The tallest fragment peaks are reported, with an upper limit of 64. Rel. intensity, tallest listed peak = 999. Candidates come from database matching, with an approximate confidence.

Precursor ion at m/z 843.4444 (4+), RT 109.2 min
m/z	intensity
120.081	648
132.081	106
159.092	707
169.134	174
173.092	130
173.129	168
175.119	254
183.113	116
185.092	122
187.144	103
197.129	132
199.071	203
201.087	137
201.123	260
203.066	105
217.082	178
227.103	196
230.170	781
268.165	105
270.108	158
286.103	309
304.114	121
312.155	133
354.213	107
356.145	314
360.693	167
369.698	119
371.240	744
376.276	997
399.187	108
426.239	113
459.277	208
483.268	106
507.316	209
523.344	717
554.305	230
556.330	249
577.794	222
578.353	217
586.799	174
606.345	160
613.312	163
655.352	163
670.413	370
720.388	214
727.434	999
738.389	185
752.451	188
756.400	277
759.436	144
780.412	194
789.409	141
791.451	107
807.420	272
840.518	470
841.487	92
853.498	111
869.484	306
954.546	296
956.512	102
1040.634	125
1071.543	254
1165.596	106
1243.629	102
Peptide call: RTGPAATTLSDTAAAESLVDSSEVTVIGFFK[TMT6plex] (0.99)
Modified residues: a TMT 6/10/11-plex tag on K31
Theoretical neutral mass: 3369.7507 Da
Error: -0.6 ppm
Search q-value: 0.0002
Protein: Protein disulfide-isomerase (P4hb, P09103)
Location: 134-164
Observed mass: 3369.748 Da
Stretches of unproven order: R1-A5, A14-V24, T25-V26
Fragment annotation:
120.081	648	immonium F
132.081	106	?
159.092	707	?
169.134	174	?
173.092	130	internal AT
173.129	168	internal LS-CO
175.119	254	?
183.113	116	internal LS-H2O
185.092	122	?
187.144	103	?
197.129	132	?
199.071	203	internal DT-H2O
201.087	137	internal AE
201.123	260	internal LS
203.066	105	internal SD
217.082	178	internal DT
227.103	196	?
230.170	781	cleaved tag
268.165	105	?
270.108	158	?
286.103	309	internal SDT-H2O
304.114	121	internal SDT
312.155	133	?
354.213	107	?
356.145	314	?
360.693	167	?
369.698	119	b8-H2O 2+
371.240	744	?
376.276	997	y1
399.187	108	?
426.239	113	b9-H2O 2+
459.277	208	?
483.268	106	b5
507.316	209	?
523.344	717	y2
554.305	230	b6
556.330	249	?
577.794	222	b12-H2O 2+
578.353	217	?
586.799	174	b12 2+
606.345	160	?
613.312	163	b13-H2O 2+
655.352	163	b7
670.413	370	y3
720.388	214	?
727.434	999	y4
738.389	185	b8-H2O
752.451	188	?
756.400	277	b8
759.436	144	?
780.412	194	?
789.409	141	?
791.451	107	?
807.420	272	?
840.518	470	y5
841.487	92	a9
853.498	111	?
869.484	306	b9
954.546	296	?
956.512	102	b10
1040.634	125	y7
1071.543	254	b11
1165.596	106	?
1243.629	102	b13

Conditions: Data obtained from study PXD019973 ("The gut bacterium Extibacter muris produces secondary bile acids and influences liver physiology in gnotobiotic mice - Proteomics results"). Biological source: Mus musculus. Sample details: material: liver. The protease here was trypsin. Instrument: Q Exactive HF.